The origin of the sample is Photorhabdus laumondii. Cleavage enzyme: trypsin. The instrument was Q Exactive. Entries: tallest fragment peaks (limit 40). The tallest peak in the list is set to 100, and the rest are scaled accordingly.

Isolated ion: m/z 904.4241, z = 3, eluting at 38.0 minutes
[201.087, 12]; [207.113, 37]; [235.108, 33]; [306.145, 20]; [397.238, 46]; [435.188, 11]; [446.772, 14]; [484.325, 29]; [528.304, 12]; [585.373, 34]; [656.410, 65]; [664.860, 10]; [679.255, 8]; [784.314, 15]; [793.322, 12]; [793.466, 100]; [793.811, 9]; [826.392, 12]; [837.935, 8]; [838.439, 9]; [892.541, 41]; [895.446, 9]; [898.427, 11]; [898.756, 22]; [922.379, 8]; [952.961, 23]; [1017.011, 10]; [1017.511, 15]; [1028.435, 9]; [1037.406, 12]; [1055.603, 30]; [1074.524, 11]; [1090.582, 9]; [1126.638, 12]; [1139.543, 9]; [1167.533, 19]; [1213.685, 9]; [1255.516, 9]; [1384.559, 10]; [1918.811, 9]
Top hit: SFAEEDKN[Deamidated]DFAENSAYVHATPVIR 99%
Elemental formula: C119H175N31O42
Calculated mass: 2710.2511 Da
Intensity explained: 93%
Cleavages seen: 17 of 23
From protein: Acetyltransferase component of pyruvate dehydrogenase complex (aceF, A0A6L9JLF1)
Protein positions: 213-236
Protein's organism: Photorhabdus laumondii
Neutral mass: 2710.250 Da
Order not fixed by the main ion series: S1-F2, F10-A11, N13-S14, P21-R24
Marked peaks:
  484.325 y4
  585.373 y5 +T
  656.410 y6 +A
  793.466 y7 +H
  397.238 y7++
  892.541 y8 +V
  446.772 y8++
  1055.603 y9 +Y
  528.304 y9++
  1126.638 y10 +A
  837.935 y15++
  895.446 y16++ +D
  952.961 y17++ +N[Deamidated]
  1017.011 y18++ +K
  1074.524 y19++ +D
  826.392 y22+++ +AEE
  235.108 b2 +SF
  306.145 b3 +A
  435.188 b4 +E
  679.255 b6 +ED
  922.379 b8 +KN[Deamidated]
  1037.406 b9 +D
  1255.516 b11 +FA
  1384.559 b12 +E
  793.322 b14++ +NS
  1918.811 b17 +AYV
  1028.435 b18++ +H
  784.314 b14-H2O++
  207.113 a2
  898.427 precursor-H2O+++
  898.756 precursor-NH3+++
  201.087 int(AE)
  793.811 b14++ isotope
  838.439 y15++ isotope
  1017.511 y18++ isotope